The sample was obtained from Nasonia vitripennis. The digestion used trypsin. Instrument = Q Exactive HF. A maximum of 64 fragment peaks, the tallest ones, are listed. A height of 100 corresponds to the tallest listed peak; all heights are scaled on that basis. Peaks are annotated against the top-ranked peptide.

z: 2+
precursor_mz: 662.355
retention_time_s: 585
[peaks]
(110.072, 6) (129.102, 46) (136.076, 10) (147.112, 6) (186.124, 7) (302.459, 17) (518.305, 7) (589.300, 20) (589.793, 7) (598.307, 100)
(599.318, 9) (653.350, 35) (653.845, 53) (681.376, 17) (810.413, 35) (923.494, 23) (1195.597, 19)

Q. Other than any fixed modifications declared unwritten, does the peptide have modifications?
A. Negative.

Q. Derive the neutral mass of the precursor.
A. It is 1322.695 Da, since (m/z − 1.00728) × 2 gives that value.

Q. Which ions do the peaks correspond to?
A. 147.112 (y1+), 518.305 (y5+), 681.376 (y6+), 810.413 (y7+), 923.494 (y8+), 1195.597 (y11+), 598.307 (y11++), 186.124 (b2+), 589.300 (b11++), 129.102 (y1-H2O+), 589.793 (y11-NH3++), 653.350 (precursor-H2O++), 653.845 (precursor-NH3++), 136.076 (immonium Y)

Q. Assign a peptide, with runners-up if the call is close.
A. KGSQIEYTGGRK - very high, 99%

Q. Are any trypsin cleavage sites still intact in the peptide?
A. 2 in total, after K1 and R11.

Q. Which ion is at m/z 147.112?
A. m/z 147.112, ion y1+, the last residue (K), charge 1+.